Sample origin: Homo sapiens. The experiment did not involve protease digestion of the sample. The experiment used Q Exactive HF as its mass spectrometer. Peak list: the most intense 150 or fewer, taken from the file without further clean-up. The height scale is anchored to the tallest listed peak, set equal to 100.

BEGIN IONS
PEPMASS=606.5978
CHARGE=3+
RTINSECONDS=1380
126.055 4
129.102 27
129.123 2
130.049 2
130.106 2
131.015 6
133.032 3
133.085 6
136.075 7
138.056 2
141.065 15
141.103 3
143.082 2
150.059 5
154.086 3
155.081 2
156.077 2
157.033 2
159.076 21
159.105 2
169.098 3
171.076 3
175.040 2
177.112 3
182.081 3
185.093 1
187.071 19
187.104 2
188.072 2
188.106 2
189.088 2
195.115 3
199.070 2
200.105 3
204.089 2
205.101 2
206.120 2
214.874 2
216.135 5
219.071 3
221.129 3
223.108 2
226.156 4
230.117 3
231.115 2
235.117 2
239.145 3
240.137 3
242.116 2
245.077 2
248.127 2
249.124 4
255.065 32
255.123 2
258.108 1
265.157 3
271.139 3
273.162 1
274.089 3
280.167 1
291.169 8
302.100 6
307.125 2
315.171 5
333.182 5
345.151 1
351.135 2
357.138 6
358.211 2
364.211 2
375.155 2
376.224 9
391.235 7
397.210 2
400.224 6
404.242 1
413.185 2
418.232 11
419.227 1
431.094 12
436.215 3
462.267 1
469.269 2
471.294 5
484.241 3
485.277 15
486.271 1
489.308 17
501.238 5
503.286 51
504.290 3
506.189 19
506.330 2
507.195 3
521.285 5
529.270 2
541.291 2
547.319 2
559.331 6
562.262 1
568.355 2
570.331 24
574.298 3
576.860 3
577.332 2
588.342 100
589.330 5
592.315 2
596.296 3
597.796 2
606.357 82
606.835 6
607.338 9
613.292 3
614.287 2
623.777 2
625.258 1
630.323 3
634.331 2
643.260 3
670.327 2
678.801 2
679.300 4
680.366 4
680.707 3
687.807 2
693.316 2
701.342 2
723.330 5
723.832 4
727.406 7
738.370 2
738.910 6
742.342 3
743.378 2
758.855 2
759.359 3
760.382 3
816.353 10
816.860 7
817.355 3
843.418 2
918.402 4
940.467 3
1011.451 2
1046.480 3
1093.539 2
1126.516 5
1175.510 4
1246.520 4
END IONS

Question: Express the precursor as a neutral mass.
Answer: By the relation M = (m/z − 1.00728) × 3, M is 1816.772 Da.

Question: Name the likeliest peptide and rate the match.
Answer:
1) GEDAAQAEKFQHPGSDM (99%)

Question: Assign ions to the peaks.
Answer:
150.06 y1
159.08 a2
187.07 b2
188.07 b2 isotope
302.10 b3
506.19 y5
507.20 y5 isotope
623.78 y11^2+
625.26 b7-18
643.26 b7
678.80 y12-18^2+
679.30 y12-17^2+
687.81 y12^2+
723.33 y13^2+
723.83 y13^2+ isotope
758.86 y14^2+
759.36 y14^2+ isotope
816.35 y15^2+
816.86 y15^2+ isotope
817.36 y15^2+ 2nd isotope
918.40 y8
1046.48 y9
1175.51 b11
1246.52 y11

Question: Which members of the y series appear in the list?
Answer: y1, y5, y8, y9, y11, y12, y13, y14 and y15.

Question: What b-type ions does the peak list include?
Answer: b2, b3, b7 and b11.

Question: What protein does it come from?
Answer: Caveolae-associated protein 2 (CAVIN2, O95810), residues 2 to 18.

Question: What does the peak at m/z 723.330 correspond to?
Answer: m/z 723.330 represents y13^2+, namely the last 13 residues (AQAEKFQHPGSDM), charge 2+.